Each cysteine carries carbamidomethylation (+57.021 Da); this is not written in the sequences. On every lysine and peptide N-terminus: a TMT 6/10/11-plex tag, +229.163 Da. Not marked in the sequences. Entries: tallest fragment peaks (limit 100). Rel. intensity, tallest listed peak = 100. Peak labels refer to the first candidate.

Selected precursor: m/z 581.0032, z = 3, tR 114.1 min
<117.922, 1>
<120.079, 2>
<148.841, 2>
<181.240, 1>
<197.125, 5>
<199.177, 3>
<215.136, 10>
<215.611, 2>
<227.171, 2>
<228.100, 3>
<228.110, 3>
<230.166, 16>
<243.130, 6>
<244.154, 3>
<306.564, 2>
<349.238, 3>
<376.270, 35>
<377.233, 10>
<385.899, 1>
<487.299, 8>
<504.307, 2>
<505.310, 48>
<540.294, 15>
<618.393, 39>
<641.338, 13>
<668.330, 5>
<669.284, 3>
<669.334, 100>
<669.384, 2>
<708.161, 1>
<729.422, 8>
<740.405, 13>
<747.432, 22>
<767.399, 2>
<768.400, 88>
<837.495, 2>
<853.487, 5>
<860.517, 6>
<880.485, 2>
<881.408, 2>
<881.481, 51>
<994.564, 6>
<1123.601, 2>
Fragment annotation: 120.079 -> immonium F | 199.177 -> int(LL-28) | 215.136 -> int(LE-28) | 227.171 -> int(LL) | 230.166 -> tag ion | 243.130 -> int(LE) | 244.154 -> y2-18^2 | 349.238 -> a1 | 376.270 -> y1 | 377.233 -> b1 | 487.299 -> y2-18 | 505.310 -> y2 | 540.294 -> b2 | 618.393 -> y3 | 641.338 -> a3 | 669.334 -> b3 | 729.422 -> y4-18 | 740.405 -> a4 | 747.432 -> y4 | 768.400 -> b4 | 853.487 -> a5 | 860.517 -> y5 | 881.481 -> b5 | 994.564 -> b6 | 1123.601 -> b7
Rank 1: FYEVLLELEK
Confidence: near certain, 99%
Modifications: only the fixed ones | Mass error: -13.6 ppm | Intensity explained: 92% | Protein's organism: Mus musculus | Neutral mass: 1739.988 Da

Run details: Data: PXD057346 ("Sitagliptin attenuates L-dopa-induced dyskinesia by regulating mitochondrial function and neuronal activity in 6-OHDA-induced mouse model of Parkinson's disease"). In terms of species, the sample is from Mus musculus. Conditions of this sample: run type: fraction series; material: striatum; mixed conditions: vehicle + L-dopa and sitagliptin + L-dopa; fraction: fraction 09. The digesting enzyme was trypsin. Measured on Orbitrap Exploris 240 (HCD).